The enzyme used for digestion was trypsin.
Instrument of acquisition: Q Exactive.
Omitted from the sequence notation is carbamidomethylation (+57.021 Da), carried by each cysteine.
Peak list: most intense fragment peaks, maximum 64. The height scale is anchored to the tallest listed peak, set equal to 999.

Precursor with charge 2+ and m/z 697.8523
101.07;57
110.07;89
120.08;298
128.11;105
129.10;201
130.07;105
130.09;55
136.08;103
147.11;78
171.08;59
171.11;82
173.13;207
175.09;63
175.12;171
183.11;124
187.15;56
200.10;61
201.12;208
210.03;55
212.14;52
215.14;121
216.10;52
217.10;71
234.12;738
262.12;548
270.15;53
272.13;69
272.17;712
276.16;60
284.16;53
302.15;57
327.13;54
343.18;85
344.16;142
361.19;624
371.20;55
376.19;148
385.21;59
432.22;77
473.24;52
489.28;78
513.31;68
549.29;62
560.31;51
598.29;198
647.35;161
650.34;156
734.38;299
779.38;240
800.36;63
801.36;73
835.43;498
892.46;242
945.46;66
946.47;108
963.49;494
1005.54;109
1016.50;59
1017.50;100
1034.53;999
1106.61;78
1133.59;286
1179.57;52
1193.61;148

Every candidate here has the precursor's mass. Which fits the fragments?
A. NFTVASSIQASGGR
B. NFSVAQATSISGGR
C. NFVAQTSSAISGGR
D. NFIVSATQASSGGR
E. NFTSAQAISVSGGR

Option C, NFVAQTSSAISGGR. b and y ions matched in the spectrum: 4 for A, 5 for B, 13 for C, 4 for D and 4 for E.

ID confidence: very strong
Annotation: 175.12: y1; 376.19: y4; 489.28: y5; 560.31: y6; 647.35: y7; 734.38: y8; 835.43: y9; 963.49: y10; 1034.53: y11; 1133.59: y12; 262.12: b2; 361.19: b3; 432.22: b4; 946.47: y10-NH3; 473.24: y10-H2O^2; 1017.50: y11-NH3; 343.18: b3-H2O; 344.16: b3-NH3; 234.12: a2; 171.11: int. VA; 200.10: int. AQ; 101.07: Q immonium; 120.08: F immonium
Apparently also in the isolation window: VTSTLLETSSVEK (2+), giving 147.11: y1; 201.12: b2; 276.16: y2; 549.29: y5; 650.34: y6; 779.38: y7; 892.46: y8; 1005.54: y9